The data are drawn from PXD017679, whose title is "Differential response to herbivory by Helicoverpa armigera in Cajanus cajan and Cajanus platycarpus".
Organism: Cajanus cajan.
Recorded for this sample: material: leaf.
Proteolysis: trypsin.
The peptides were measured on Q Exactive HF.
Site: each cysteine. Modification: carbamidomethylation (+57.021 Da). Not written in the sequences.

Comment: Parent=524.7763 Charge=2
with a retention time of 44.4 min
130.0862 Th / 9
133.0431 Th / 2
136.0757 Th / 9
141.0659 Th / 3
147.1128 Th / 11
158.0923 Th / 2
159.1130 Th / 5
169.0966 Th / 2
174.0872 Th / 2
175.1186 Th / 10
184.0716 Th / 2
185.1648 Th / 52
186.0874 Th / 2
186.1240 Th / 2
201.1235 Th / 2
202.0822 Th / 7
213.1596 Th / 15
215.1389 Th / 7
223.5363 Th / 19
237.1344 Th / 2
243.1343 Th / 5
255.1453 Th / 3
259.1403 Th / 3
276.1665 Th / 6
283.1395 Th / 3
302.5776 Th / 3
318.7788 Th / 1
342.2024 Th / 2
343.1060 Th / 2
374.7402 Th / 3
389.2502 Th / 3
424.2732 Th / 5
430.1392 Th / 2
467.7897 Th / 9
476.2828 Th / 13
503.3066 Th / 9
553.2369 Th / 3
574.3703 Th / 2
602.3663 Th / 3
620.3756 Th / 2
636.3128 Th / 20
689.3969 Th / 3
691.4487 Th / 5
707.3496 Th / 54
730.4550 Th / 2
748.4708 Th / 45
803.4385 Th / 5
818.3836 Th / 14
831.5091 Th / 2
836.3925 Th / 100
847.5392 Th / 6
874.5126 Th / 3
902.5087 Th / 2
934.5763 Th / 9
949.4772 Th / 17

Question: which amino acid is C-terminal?
Arginine, written R.

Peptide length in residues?
A total of 9 residues.

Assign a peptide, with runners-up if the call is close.
1) VLEACSLTR | 0.99

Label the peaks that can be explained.
| m/z | ion |
|---|---|
| 133.0431 | imm. C(cam) |
| 158.0923 | y1-NH3 |
| 175.1186 | y1 |
| 185.1648 | a2 |
| 201.1235 | SL internal |
| 213.1596 | b2 |
| 215.1389 | LT internal |
| 243.1343 | LE internal |
| 259.1403 | y2-NH3 |
| 276.1665 | y2 |
| 342.2024 | b3 |
| 389.2502 | y3 |
| 476.2828 | y4 |
| 636.3128 | y5 |
| 707.3496 | y6 |
| 818.3836 | y7-H2O |
| 836.3925 | y7 |
| 949.4772 | y8 |

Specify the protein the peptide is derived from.
ABC-type xenobiotic transporter (KK1_039877, A0A151R8J2), residues 611 to 619 (other genes whose proteins hold it: 1).

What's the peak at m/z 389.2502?
What appears at m/z 389.2502 is y3, namely the last 3 residues (LTR), charge 1+.